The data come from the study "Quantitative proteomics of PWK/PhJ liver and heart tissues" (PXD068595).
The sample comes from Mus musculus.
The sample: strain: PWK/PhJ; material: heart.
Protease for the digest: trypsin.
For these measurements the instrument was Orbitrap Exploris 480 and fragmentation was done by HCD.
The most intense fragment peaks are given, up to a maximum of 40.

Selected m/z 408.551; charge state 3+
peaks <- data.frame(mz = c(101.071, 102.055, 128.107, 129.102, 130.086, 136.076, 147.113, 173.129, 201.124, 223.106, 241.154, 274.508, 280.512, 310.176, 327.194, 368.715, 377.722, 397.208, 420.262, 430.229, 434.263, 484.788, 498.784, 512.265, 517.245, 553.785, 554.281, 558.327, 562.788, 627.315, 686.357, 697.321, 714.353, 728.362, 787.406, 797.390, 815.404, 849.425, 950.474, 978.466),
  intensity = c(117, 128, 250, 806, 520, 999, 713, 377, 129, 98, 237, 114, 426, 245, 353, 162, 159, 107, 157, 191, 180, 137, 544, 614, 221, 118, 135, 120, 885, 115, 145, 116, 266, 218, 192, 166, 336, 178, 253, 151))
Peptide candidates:
- VTGLRDGQSYK [very strong, 99%]
Modifications: none; Formula: C52H86N16O18; Calculated monoisotopic mass: 1222.6306 Da; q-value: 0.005; Species: Mus musculus; Observed mass: 1222.631 Da
Fragment annotation:
immonium Y 136.076
y10++ 562.788
y1-H2O 129.102
y1 147.113
y9++ 512.265
y1-NH3 130.086
a2 173.129
y2 310.176
y10-NH3++ 554.281
b2 201.124
y10-H2O++ 553.785
immonium Q 101.071
y6 697.321
y3 397.208